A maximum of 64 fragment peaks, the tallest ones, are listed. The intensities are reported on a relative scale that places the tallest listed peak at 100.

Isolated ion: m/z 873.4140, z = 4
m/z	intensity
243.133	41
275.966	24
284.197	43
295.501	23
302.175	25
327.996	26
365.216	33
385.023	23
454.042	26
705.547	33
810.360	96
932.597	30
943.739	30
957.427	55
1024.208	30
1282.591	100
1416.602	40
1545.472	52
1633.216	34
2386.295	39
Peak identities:
- 365.216: y3
- 810.360: y7
- 957.427: y8
- 1282.591: y11
- 284.197: b3
- 243.133: int(IE)
Best hit: GLIESTNAIYAQSASHHIEGEPVEFNSDEAFK (prob. 0.60); something unlisted (prob. 0.40)
Observed mass: 3489.627 Da

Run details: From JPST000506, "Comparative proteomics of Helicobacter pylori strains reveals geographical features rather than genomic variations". Recorded for this sample: organism: Helicobacter pylori. Protease: trypsin.